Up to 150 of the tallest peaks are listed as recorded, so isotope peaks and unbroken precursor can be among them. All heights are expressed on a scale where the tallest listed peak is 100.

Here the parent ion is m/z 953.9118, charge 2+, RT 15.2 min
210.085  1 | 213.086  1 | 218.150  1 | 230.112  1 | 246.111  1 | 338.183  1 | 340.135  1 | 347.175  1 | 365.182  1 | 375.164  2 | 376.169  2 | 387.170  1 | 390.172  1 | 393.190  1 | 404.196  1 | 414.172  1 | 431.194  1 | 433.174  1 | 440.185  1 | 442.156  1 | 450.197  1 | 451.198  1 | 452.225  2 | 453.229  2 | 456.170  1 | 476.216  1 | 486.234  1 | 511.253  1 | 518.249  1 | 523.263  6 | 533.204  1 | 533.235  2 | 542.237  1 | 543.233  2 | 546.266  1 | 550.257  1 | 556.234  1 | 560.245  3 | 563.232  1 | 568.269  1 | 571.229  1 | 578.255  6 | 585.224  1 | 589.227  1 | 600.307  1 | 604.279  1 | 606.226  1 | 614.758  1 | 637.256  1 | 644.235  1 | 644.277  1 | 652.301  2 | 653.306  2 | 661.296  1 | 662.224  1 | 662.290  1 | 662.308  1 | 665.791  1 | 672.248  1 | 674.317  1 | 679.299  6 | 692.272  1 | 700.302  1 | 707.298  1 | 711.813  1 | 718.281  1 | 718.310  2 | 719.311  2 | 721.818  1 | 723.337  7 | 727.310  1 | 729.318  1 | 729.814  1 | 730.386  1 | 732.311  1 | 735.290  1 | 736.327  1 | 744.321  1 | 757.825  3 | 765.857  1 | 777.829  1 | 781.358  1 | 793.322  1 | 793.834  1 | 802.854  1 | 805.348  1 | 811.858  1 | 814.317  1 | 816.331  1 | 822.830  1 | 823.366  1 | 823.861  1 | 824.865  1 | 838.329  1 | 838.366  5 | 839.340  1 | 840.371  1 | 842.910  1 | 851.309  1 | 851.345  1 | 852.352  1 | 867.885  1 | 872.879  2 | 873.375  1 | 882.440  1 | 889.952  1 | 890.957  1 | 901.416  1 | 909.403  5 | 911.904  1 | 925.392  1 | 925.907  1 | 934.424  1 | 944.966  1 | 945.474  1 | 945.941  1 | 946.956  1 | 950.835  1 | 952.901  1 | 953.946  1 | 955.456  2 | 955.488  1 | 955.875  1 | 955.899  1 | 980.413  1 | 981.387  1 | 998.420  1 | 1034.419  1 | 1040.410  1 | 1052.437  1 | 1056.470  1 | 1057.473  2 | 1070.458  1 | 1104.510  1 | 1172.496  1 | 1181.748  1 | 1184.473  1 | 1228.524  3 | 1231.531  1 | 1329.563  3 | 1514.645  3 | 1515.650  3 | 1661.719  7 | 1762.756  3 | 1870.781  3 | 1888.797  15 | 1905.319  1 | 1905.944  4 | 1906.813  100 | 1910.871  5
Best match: GSTFGQTGDFADAEANYR
Chance of being right: 0.99
Lower-ranked matches: none
PTMs: none | Theoretical neutral mass: 1905.8129 Da | Backbone bonds with an ion: 16 of 17 | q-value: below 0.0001 | Protein's organism: Akkermansia muciniphila | Order not shown by the fragments: Y17-R18
Marked peaks: y2 (338.183); y3 (452.225); y4 (523.263); y5 (652.301); y6 (723.337); y7 (838.366); y8 (909.403); y9 (1056.470); y11 (1228.524); y11++ (614.758); y12 (1329.563); y13++ (729.318); y14 (1514.645); y14++ (757.825); y15 (1661.719); y16 (1762.756); y17++ (925.392); b3 (246.111); b5 (450.197); b6 (578.255); b7 (679.299); b8 (736.327); b9 (851.345); b10 (998.420); b12 (1184.473); y16-H2O++ (872.879); b4-H2O (375.164); b6-H2O (560.245); b7-H2O (661.296); b8-H2O (718.310); b10-H2O (980.413); b10-NH3 (981.387); b11-NH3 (1052.437); a6 (550.257); precursor (1906.813); b8-H2O isotope (719.311); y13++ isotope (729.814); y16-H2O++ isotope (873.375); y14 isotope (1515.650)

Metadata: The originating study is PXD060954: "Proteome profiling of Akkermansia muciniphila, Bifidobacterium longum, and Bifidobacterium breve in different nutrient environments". The material is from Akkermansia muciniphila ATCC BAA-835. Enzymatic digestion was performed using trypsin. Instrument: timsTOF Pro.